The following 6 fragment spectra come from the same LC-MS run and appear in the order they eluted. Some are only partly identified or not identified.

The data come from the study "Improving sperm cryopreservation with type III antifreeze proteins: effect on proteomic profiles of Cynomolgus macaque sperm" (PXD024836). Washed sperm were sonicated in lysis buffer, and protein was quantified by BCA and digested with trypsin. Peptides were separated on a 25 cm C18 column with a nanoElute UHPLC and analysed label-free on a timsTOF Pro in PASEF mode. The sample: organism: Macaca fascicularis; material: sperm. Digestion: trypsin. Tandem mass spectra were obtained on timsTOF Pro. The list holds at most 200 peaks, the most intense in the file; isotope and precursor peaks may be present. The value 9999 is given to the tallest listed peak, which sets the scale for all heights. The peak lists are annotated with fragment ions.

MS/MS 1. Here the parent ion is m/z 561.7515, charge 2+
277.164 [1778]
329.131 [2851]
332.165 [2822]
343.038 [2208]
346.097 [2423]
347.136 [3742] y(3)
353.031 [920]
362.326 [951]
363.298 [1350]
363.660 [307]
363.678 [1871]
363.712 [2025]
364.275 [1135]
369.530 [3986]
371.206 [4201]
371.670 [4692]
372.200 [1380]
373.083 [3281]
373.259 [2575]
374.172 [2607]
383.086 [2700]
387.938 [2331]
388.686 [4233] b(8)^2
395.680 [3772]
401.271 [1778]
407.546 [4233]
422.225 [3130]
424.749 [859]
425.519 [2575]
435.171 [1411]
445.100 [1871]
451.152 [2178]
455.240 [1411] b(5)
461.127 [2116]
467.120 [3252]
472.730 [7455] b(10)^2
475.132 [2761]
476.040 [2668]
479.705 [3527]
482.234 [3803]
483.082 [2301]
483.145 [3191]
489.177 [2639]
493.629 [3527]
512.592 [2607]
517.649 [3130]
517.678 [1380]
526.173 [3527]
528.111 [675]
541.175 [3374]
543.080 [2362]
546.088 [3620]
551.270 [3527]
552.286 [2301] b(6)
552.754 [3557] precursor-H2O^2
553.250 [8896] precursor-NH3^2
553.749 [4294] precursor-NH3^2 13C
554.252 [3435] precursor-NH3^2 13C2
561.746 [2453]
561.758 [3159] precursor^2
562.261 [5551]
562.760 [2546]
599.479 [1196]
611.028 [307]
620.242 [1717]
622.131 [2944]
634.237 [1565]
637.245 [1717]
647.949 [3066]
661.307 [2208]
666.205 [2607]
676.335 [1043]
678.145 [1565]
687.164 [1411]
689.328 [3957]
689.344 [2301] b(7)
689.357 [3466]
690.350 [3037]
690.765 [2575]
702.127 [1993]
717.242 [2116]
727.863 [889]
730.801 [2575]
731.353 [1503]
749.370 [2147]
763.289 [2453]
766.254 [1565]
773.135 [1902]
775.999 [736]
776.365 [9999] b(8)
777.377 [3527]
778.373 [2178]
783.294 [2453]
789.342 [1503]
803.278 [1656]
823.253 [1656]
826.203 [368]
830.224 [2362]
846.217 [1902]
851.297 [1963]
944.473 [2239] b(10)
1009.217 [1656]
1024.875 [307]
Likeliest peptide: RGPSGPHSPAC(cam)
P(correct): 95%
Next best: none found

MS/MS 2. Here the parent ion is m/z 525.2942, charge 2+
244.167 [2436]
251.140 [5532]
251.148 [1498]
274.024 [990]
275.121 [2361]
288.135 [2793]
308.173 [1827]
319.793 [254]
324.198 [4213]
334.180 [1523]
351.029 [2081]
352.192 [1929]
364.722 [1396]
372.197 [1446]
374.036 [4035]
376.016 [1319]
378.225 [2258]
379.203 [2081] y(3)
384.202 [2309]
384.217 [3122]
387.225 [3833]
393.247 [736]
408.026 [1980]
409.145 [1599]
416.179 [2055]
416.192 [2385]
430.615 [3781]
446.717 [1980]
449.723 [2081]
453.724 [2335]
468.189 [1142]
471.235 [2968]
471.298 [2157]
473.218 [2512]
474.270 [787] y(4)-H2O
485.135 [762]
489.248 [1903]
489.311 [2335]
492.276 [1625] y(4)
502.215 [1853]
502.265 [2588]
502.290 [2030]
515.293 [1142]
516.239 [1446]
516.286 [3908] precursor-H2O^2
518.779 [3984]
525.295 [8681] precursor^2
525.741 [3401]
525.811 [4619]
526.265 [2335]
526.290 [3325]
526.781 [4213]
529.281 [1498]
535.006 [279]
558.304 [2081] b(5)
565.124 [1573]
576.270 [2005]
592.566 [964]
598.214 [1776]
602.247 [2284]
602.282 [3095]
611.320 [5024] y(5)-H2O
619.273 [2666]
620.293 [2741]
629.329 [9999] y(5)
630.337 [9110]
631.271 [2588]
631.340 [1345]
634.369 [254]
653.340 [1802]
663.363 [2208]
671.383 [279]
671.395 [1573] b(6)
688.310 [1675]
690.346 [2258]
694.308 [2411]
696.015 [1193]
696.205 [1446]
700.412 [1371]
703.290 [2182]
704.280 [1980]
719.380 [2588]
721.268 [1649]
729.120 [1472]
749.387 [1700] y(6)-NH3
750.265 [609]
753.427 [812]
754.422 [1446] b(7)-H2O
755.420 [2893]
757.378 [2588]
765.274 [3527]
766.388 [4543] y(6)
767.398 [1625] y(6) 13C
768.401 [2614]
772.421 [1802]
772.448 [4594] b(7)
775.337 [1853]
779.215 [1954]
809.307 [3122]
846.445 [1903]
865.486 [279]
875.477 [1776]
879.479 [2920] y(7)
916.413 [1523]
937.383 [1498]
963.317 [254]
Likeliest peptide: GLLHHLTMK
P(correct): 55%
Next best: none found

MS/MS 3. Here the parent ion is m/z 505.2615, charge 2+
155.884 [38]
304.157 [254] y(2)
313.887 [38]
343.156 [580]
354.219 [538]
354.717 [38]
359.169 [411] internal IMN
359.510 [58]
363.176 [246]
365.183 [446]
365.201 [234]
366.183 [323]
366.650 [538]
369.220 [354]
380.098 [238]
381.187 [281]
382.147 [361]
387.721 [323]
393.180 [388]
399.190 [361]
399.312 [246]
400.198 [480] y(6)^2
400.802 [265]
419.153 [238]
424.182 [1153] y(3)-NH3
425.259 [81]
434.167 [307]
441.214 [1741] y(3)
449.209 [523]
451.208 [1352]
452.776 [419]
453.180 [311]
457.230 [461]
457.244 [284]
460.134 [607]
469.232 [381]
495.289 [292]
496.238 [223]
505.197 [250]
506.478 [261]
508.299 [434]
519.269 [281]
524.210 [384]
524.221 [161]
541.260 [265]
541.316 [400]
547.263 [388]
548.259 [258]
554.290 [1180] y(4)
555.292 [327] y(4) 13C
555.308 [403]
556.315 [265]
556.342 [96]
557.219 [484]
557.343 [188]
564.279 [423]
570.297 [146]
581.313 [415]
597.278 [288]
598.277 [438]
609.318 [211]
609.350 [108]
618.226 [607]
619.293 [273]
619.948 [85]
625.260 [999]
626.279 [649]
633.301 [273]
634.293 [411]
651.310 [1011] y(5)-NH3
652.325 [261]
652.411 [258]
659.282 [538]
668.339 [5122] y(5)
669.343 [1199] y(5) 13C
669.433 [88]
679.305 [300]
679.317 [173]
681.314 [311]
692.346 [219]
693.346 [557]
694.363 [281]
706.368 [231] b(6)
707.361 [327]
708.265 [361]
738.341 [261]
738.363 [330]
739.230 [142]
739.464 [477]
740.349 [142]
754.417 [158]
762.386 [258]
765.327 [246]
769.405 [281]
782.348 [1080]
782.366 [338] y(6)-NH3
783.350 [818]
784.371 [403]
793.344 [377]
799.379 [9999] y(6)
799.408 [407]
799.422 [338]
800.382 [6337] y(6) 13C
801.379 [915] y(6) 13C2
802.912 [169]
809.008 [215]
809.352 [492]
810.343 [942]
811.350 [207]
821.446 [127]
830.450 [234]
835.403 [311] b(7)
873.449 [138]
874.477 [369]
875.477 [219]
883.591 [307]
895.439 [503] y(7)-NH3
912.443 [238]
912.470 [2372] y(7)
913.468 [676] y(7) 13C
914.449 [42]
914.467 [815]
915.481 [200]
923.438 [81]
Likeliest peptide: PIMNLHER
P(correct): 99%
Next best: none found

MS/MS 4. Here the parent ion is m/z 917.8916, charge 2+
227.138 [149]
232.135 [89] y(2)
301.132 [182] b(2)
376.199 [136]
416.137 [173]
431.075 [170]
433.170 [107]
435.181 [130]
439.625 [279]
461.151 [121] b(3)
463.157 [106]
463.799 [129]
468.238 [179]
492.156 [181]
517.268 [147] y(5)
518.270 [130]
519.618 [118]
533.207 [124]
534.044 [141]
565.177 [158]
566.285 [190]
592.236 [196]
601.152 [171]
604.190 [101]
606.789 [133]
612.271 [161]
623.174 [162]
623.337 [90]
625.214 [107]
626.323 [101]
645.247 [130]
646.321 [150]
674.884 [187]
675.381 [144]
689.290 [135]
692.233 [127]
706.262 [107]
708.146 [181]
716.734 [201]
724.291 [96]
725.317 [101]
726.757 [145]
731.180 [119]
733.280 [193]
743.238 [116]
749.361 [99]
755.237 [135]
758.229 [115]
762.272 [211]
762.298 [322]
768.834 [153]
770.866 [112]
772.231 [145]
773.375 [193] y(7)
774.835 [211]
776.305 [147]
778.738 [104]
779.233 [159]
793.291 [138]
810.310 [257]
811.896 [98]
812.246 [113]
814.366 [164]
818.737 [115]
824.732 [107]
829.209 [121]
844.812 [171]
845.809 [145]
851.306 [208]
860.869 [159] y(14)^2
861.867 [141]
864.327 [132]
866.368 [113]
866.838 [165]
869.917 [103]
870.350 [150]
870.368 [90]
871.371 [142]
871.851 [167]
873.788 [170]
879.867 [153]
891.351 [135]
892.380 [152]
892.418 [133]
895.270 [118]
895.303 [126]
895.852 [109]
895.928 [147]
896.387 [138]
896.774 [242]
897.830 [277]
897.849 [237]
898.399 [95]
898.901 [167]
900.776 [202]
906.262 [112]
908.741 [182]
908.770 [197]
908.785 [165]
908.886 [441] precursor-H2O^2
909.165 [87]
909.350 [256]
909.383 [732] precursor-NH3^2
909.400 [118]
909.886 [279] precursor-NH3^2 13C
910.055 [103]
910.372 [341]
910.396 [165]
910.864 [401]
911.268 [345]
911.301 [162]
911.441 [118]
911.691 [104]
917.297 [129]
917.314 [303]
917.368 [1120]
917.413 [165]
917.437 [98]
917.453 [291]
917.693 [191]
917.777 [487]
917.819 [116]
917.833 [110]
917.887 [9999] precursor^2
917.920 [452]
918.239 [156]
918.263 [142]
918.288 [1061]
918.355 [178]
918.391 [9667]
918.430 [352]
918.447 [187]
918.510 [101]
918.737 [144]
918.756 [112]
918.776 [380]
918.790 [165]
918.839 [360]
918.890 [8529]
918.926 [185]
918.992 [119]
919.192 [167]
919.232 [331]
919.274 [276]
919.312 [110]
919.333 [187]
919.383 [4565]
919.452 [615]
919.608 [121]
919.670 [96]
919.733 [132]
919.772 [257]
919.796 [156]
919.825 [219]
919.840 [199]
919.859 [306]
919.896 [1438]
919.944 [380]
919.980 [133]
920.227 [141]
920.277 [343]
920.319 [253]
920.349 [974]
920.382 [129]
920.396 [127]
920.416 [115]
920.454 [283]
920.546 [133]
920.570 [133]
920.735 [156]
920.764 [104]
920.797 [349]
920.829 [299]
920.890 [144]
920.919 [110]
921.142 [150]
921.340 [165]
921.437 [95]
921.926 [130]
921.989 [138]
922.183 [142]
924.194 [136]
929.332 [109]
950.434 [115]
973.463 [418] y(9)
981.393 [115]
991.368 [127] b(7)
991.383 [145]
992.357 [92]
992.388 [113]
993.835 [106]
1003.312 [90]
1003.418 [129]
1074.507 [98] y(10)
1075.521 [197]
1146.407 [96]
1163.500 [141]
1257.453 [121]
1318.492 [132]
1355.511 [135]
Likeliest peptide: NWC(cam)YHTEAQQGLDGR
P(correct): 30%
Next best: none found

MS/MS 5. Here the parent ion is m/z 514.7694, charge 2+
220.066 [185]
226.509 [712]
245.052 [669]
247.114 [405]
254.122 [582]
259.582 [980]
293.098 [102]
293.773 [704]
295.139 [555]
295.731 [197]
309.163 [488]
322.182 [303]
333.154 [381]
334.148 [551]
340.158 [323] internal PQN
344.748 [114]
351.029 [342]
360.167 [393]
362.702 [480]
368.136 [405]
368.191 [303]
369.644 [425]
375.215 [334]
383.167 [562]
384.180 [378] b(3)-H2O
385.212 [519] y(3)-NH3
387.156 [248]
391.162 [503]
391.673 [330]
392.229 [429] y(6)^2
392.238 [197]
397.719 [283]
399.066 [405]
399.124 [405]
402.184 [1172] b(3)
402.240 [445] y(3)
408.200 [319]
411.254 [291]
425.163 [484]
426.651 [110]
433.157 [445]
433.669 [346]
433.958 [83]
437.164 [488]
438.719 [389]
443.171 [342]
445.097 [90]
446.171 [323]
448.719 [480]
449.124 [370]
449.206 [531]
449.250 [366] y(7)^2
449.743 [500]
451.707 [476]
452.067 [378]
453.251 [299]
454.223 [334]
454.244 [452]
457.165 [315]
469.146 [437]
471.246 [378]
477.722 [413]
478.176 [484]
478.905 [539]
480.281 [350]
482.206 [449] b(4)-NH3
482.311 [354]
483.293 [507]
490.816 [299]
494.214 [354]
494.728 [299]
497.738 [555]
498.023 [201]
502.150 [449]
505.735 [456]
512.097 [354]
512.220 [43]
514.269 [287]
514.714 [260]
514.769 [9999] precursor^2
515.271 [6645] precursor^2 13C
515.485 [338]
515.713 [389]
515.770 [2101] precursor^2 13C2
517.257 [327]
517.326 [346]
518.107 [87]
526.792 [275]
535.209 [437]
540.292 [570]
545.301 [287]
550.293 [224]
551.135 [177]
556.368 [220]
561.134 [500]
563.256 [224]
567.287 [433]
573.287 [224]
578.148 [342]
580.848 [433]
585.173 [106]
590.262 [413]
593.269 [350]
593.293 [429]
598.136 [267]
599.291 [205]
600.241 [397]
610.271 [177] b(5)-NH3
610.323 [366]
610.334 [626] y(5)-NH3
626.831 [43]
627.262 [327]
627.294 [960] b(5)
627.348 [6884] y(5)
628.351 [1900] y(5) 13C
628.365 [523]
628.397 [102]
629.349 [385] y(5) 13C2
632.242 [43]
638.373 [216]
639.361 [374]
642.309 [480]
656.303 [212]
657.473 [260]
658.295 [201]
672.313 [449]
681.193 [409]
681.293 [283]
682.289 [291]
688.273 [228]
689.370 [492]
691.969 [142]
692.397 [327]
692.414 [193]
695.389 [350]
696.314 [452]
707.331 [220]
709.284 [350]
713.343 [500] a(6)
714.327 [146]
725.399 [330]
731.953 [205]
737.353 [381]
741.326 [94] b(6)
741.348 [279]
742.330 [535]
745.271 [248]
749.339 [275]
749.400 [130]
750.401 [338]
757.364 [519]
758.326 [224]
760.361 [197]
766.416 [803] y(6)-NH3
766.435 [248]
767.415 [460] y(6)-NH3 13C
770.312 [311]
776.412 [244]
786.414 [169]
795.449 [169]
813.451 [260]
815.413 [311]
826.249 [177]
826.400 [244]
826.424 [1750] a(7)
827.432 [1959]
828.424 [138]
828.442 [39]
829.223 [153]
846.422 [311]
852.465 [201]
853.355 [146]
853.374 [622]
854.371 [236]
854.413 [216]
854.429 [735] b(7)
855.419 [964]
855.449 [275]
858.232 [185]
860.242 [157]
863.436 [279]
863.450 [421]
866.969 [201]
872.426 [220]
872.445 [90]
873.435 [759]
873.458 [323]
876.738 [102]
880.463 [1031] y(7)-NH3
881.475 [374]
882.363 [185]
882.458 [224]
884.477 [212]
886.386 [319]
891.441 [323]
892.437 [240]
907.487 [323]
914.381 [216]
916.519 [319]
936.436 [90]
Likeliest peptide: MNRPQNLR
P(correct): 98%
Next best: none found

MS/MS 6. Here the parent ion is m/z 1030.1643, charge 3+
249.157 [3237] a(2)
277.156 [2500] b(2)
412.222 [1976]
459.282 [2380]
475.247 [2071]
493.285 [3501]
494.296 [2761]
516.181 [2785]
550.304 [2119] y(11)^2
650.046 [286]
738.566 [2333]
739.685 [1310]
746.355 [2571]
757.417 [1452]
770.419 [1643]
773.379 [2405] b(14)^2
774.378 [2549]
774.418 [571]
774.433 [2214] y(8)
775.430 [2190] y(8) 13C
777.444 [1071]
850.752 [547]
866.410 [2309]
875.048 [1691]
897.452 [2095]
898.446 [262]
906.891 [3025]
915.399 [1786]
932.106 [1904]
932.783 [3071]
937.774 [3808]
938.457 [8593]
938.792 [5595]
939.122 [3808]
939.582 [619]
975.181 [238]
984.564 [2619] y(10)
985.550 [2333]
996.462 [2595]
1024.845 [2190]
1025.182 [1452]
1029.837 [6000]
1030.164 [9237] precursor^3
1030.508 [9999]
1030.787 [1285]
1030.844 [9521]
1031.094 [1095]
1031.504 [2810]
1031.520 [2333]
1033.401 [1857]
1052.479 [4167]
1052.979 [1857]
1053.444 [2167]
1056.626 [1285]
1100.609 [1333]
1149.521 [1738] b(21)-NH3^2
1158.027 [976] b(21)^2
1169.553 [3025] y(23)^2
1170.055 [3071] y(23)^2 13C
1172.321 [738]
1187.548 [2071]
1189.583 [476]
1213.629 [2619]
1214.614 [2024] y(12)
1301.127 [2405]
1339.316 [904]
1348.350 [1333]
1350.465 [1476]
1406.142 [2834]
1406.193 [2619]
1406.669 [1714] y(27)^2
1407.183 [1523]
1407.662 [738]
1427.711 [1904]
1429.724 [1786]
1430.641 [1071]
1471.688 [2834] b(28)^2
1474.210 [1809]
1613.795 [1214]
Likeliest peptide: YIPLYTGHVQSTNADDVDN(deam)PLGDIASLAK
P(correct): 25%
Next best: YIPLYTGHVQSTNADDVDNPLGDIASLAK picked at isotope +1 (20%); YIPLYTGHVQSTN(deam)ADDVDNPLGDIASLAK (15%); YIPLYTGHVQ(deam)STNADDVDNPLGDIASLAK (5%)